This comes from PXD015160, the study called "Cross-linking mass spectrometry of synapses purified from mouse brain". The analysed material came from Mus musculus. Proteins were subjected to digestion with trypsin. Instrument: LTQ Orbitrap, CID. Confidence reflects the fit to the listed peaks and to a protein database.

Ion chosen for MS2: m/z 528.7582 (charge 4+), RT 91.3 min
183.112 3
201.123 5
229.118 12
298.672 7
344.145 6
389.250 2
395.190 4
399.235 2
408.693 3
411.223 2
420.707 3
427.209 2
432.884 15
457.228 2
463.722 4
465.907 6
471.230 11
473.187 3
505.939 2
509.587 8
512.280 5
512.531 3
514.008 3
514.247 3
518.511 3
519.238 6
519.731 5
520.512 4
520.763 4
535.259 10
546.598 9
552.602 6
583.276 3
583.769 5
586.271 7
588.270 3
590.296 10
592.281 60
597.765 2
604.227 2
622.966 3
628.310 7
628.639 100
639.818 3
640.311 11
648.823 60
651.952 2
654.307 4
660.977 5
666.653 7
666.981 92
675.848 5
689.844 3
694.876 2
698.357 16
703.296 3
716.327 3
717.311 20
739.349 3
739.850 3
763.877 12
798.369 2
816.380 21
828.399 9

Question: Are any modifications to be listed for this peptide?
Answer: Yes, it carries deamidation on Q5.

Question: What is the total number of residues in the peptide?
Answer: A total of 17 residues.

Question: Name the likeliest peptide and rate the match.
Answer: IDDLQ[+0.9840]MVLNQTEDHRQR
Certainty: 0.99

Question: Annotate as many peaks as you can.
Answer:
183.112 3 unknown
201.123 5 a2
229.118 12 b2
298.672 7 y4^2
344.145 6 b3
389.250 2 unknown
395.190 4 y9^3
399.235 2 unknown
408.693 3 unknown
411.223 2 unknown
420.707 3 y6^2
427.209 2 unknown
432.884 15 y10^3
457.228 2 b4
463.722 4 unknown
465.907 6 y11^3
471.230 11 y7^2
473.187 3 int. DDLQ[+0.9840]
505.939 2 unknown
509.587 8 y12^3
512.280 5 unknown
512.531 3 unknown
514.008 3 unknown
514.247 3 unknown
518.511 3 unknown
519.238 6 unknown
519.731 5 unknown
520.512 4 unknown
520.763 4 unknown
535.259 10 y8^2
546.598 9 unknown
552.602 6 y13^3
583.276 3 y9-H2O^2
583.769 5 y9-NH3^2
586.271 7 b5
588.270 3 unknown
590.296 10 y14^3
592.281 60 y9^2
597.765 2 unknown
604.227 2 unknown
622.966 3 unknown
628.310 7 unknown
628.639 100 y15^3
639.818 3 y10-H2O^2
640.311 11 y10-NH3^2
648.823 60 y10^2
651.952 2 unknown
654.307 4 unknown
660.977 5 unknown
666.653 7 unknown
666.981 92 y16^3
675.848 5 unknown
689.844 3 y11-NH3^2
694.876 2 unknown
698.357 16 y11^2
703.296 3 unknown
716.327 3 unknown
717.311 20 b6
739.349 3 unknown
739.850 3 unknown
763.877 12 y12^2
798.369 2 b7-H2O
816.380 21 b7
828.399 9 y13^2